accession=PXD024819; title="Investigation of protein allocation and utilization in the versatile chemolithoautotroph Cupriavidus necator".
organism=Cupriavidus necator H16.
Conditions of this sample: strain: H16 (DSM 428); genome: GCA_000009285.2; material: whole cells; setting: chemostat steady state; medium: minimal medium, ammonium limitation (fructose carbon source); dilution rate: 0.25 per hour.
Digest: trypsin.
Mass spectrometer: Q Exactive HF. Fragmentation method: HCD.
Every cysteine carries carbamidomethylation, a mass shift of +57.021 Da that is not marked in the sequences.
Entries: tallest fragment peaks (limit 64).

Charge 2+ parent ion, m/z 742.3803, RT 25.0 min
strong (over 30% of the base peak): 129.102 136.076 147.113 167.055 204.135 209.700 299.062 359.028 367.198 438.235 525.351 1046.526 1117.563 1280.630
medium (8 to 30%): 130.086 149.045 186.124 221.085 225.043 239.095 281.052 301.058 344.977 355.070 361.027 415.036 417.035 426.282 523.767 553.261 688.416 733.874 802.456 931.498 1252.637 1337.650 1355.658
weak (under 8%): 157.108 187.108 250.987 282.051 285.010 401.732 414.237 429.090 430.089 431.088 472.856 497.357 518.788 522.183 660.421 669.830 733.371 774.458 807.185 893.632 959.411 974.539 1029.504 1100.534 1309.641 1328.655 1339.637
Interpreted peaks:
147.11	y1
204.14	y2
367.20	y3
438.24	y4
553.26	y5
959.41	y8
426.28	b4
525.35	b5
688.42	b6
802.46	b7
401.73	b7^2+
931.50	b8
1046.53	b9
523.77	b9^2+
1117.56	b10
1280.63	b11
1337.65	b12
129.10	y1-H2O
130.09	y1-NH3
186.12	y2-H2O
187.11	y2-NH3
1309.64	y12-H2O
1029.50	b9-NH3
1100.53	b10-NH3
497.36	a5
660.42	a6
774.46	a7
1252.64	a11
733.37	precursor-H2O^2+
733.87	precursor-NH3^2+
522.18	int(YNED)
136.08	Imm-Y
Plausible peptides:
* RVAVVYNEDAYGK (99%)
Mods: none
Molecular formula: C66H102N18O21
Monoisotopic mass: 1482.7467 Da
Error: -0.4 ppm
Explained intensity: 66%
Backbone bonds with an ion: 9 of 12
Protein: ABC transporter permease (H16_A3293, Q0K6K4)
Location: 187-199
Observed mass: 1482.746 Da
Stretches of unproven order: R1-V4